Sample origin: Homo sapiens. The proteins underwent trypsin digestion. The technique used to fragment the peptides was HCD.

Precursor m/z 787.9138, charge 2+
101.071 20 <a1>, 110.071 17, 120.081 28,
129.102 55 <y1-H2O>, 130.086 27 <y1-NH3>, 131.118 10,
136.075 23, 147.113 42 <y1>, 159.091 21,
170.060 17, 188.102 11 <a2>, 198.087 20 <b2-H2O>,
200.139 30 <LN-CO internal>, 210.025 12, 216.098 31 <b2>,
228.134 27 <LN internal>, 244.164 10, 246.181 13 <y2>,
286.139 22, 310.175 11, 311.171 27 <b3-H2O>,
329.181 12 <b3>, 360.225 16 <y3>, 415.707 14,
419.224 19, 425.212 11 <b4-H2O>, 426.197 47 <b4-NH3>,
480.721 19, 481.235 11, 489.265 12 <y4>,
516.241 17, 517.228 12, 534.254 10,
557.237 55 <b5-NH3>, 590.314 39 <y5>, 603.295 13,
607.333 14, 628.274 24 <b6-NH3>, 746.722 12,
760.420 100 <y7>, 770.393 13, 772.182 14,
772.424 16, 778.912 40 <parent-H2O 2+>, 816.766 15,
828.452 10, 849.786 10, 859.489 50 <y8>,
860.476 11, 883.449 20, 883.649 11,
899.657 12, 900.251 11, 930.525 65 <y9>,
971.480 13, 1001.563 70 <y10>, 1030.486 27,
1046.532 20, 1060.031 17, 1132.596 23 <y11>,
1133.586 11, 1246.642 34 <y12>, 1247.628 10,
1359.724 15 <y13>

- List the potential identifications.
  QSLNMAAVGITENVK
ID confidence: 99%

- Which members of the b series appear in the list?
  b2 and b3.

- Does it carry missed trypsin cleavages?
  There are none.

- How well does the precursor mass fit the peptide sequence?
  The theoretical value, m/z 787.9140, yields a relative error of -0.2 ppm.